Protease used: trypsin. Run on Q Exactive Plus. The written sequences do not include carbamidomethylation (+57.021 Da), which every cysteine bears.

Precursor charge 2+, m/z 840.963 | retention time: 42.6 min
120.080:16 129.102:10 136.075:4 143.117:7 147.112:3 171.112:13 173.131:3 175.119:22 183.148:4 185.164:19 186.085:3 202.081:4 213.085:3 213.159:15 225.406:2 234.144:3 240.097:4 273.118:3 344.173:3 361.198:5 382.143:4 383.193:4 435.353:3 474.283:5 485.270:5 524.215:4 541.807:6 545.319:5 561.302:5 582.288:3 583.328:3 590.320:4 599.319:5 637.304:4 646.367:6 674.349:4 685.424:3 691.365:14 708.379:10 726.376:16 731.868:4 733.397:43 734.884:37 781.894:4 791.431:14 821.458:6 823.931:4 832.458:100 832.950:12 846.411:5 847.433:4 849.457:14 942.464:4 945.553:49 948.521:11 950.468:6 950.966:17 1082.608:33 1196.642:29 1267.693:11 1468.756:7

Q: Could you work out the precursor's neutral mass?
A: 1679.911 Da, the result of (m/z minus 1.00728) times 2.

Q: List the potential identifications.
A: VLSNANHLVSTALWR (99%)

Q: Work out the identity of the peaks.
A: 832.46 (y7); 945.55 (y8); 733.40 (y6); 734.88 (y13++); 1082.61 (y9); 1196.64 (y10); 175.12 (y1); 185.16 (a2); 726.38 (y13-NH3++); 213.16 (b2); 691.37 (y12++); 791.43 (y14++); 849.46 (b8); 948.52 (b9); 1267.69 (y11); 1468.76 (y13); 821.46 (a8); 646.37 (y5); 541.81 (y9++); 545.32 (y4); 474.28 (y3); 485.27 (b5); 361.20 (y2); 599.32 (b6); 590.32 (y10-NH3++); 202.08 (internal-SN); 582.29 (b6-NH3); 273.12 (internal-SNA); 344.17 (y2-NH3); 186.09 (internal-NA)

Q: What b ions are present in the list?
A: b2, b5, b6, b8 and b9.

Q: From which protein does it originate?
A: Rhoptry protein ROP8 (TGGT1_363030, A0A125YM50), residues 221 to 235.